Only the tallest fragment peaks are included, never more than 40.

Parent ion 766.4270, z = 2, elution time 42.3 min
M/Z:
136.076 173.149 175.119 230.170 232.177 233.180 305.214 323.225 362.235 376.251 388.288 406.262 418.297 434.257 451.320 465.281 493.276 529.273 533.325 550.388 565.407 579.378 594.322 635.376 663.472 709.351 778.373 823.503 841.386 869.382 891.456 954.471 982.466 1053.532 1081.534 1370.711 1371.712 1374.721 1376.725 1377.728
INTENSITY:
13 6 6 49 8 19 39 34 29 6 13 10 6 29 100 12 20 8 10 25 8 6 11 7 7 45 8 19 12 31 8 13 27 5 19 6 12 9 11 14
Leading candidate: [TMTpro]-GMTDC[Carbamidomethyl]LVK[TMTpro] [99%]
Mods: a TMTpro tag on the N-terminus, carbamidomethylation on C5 and a TMTpro tag on K8 | Calculated mass: 1530.8395 Da | Precursor error: -0.0 ppm | Intensity explained: 57% | Backbone bonds with an ion: 7 of 7
Explained peaks: 305.214 [intact tag], 362.235 [b1], 451.320 [y1], 465.281 [a2], 493.276 [b2], 550.388 [y2], 594.322 [b3], 663.472 [y3], 709.351 [b4], 823.503 [y4], 841.386 [a5], 869.382 [b5], 954.471 [a6], 982.466 [b6], 1053.532 [a7], 1081.534 [b7]

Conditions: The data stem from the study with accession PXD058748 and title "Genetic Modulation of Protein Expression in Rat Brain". Sample species: Rattus norvegicus. The sample: material: whole brain. Cleaved with trypsin. Recorded with HCD fragmentation (instrument: Orbitrap Fusion).